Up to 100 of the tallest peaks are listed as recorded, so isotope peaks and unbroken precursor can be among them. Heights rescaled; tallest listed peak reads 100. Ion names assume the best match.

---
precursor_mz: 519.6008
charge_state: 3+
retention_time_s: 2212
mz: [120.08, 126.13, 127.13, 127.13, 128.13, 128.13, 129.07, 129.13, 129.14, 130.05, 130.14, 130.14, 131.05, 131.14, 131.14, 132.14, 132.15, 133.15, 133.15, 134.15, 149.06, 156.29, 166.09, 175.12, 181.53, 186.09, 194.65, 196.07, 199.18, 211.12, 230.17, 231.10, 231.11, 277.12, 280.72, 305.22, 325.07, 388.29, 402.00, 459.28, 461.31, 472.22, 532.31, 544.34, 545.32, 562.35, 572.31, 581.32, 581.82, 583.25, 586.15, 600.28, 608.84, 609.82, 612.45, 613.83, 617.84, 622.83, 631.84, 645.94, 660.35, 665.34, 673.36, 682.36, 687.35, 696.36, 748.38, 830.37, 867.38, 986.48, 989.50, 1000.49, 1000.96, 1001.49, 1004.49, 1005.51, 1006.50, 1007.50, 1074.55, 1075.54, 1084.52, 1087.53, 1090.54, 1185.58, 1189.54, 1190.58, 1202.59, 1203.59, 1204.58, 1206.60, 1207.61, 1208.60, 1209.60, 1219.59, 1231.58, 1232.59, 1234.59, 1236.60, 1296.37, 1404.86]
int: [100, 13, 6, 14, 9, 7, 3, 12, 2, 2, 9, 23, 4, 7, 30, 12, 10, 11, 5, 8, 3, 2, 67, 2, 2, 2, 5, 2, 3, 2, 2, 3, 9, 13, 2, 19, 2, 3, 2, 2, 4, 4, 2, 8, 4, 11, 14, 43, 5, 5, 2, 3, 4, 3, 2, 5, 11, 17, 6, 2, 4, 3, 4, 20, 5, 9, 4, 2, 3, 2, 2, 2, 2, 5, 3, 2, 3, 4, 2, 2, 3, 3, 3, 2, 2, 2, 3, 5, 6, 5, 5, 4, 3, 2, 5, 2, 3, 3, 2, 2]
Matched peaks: 166.09 y1 +F | 867.38 y7 | 562.35 b2 +EK[TMTpro] | 459.28 b5^2+ +QAR | 581.32 b7^2+ +ED | 631.84 b8^2+ +T | 696.36 b9^2+ +E | 277.12 y2-H2O | 544.34 b2-H2O | 545.32 b2-NH3 | 572.31 b7-H2O^2+ | 622.83 b8-H2O^2+ | 687.35 b9-H2O^2+ | 231.10 internal-TE | 472.22 internal-ARED | 120.08 Imm-F | 305.22 intact tag | 126.13 reporter | 127.13 reporter | 127.13 reporter | 128.13 reporter | 128.13 reporter | 129.13 reporter | 129.14 reporter | 130.14 reporter | 130.14 reporter | 131.14 reporter | 131.14 reporter | 132.14 reporter | 132.15 reporter | 133.15 reporter | 133.15 reporter | 134.15 reporter | 581.82 b7^2+ isotope
Top hit: EK[TMTpro]QAREDTEF (99%)
Error: +0.2 ppm; Bonds covered: 6 of 9; Protein: Calcyclin-binding protein (Cacybp, Q9CXW3); Location: 220-229; Species: Mus musculus; Precursor neutral mass: 1555.781 Da

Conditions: Biological source: Mus musculus. Proteins were digested with trypsin. The instrument used was Orbitrap Fusion.